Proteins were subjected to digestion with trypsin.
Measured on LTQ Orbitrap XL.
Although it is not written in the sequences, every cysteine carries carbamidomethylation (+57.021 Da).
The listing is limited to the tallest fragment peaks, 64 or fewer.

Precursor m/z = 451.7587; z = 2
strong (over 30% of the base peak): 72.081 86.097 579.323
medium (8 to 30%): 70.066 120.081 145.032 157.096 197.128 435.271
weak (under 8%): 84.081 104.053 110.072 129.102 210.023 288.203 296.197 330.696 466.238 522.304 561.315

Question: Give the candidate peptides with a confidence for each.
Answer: [Gln->pyro-Glu]-QLVGSFRI
Chance of being right: 0.98
Could also be: none in contention

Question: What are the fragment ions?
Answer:
ion	m/z
y2	288.203
y3	435.271
y4	522.304
y5	579.323
y5-H2O	561.315
y6-H2O²⁺	330.696
a2	197.128
a3	296.197
VG-CO internal	129.102
VG internal	157.096
Imm-V	72.081
Imm-L/I	86.097
Imm-F	120.081

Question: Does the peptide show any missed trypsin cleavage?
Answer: Yes: after R7 (1 in all).

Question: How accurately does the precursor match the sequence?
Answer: The m/z calculates to 451.7584, so the error is +0.8 ppm.

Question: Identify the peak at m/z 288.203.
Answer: Ion: y2. m/z: 288.203. Corresponds to the last 2 residues (RI), charge 1+.

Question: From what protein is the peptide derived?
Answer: Methyl-accepting chemotaxis protein McpA (mcpA, Q88KP1), residues 636 to 643.